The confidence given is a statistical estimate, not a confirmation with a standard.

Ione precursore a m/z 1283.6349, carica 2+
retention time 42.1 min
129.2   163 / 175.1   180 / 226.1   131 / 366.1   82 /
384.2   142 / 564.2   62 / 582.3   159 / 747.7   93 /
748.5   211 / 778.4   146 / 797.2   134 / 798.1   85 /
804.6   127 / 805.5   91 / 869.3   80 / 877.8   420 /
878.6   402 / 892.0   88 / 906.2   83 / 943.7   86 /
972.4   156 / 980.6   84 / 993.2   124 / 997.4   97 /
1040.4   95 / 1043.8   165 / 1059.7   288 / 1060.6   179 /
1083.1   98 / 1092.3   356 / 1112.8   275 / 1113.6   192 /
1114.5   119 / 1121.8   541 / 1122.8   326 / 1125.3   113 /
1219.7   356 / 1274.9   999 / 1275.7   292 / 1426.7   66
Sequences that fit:
  KPSAPTPVQAYGQSNYSTQTWVR (very high)
Mods: none | Share of listed intensity explained: 45% | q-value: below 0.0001 | From protein: Tensin-3 (Tns3, Q5SSZ5) | Protein's organism: Mus musculus | Precursor neutral mass: 2565.255 Da | Order taken from the database: S3-A4, P7-V8, Q9-Y11, G12-N15, Y16-V22
Fragment annotation:
129.2   163 = ? / 175.1   180 = y1 / 226.1   131 = b2 / 366.1   82 = b4-H2O /
384.2   142 = b4 / 564.2   62 = b6-H2O / 582.3   159 = b6 / 747.7   93 = ? /
748.5   211 = ? / 778.4   146 = b8 / 797.2   134 = ? / 798.1   85 = ? /
804.6   127 = ? / 805.5   91 = ? / 869.3   80 = ? / 877.8   420 = ? /
878.6   402 = a9 / 892.0   88 = ? / 906.2   83 = ? / 943.7   86 = ? /
972.4   156 = ? / 980.6   84 = ? / 993.2   124 = y17++ / 997.4   97 = ? /
1040.4   95 = y8 / 1043.8   165 = y18++ / 1059.7   288 = ? / 1060.6   179 = ? /
1083.1   98 = y19-H2O++ / 1092.3   356 = y19++ / 1112.8   275 = ? / 1113.6   192 = ? /
1114.5   119 = ? / 1121.8   541 = ? / 1122.8   326 = ? / 1125.3   113 = ? /
1219.7   356 = y22++ / 1274.9   999 = precursor-H2O++ / 1275.7   292 = ? / 1426.7   66 = y12

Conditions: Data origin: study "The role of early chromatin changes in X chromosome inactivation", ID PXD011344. The sample comes from Mus musculus. Sample details: strain: TX1072 female embryonic stem cell line or derived clone; material: embryonic stem cell nuclear extract; extract: anti-FLAG immunoprecipitation, on-bead digest. Proteins were digested with trypsin. MS/MS on Orbitrap Fusion, fragmentation by HCD. Fragment tolerance: 0.5 m/z.